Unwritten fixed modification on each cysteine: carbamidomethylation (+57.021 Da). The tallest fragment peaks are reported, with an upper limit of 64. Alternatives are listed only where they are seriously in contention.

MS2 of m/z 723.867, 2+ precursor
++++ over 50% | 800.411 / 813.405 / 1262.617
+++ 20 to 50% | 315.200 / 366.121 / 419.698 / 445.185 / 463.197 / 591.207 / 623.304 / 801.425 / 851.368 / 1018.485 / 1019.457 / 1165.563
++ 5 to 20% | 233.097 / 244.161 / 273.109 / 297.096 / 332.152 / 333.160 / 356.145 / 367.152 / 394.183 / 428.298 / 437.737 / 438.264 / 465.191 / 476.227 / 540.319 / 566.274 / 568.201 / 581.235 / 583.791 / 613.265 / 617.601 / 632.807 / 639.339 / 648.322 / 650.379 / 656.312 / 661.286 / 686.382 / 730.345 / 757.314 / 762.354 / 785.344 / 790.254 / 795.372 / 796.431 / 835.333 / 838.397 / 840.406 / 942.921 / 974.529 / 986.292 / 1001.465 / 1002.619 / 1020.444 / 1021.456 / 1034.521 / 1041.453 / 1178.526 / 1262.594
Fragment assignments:
315.200 → y3 +APK
686.382 → y6 +EEI
800.411 → y7 +N
1018.485 → y8 +W[Dioxidation]
1165.563 → y9 +F
1262.594 → y10 +P
1019.457 → b8
1001.465 → y8-NH3
623.304 → y10-NH3++
463.197 → int PFW[Dioxidation]
591.207 → int W[Dioxidation]NEE
Peptide matches:
1) ALPFW[Dioxidation]NEEIAPK	90%
Modified residues: dioxidation on W5; Chemical formula: C68H99N15O20; Calculated monoisotopic mass: 1445.7191 Da; Matched intensity: 30%; Species: Mus musculus; Order not fixed by the main ion series: A1-L2, A10-K12

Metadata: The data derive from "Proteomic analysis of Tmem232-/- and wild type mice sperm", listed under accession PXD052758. Sample origin: Mus musculus. Experimental condition: material: sperm from caudal epididymis; time: 8 weeks old; multiplexed genotypes: Tmem232 knockout and wild type. Peptides were produced with trypsin as the protease. Note that the instrument was timsTOF Pro. Where isotope peaks gave a fragment's charge, it was converted to its singly charged m/z.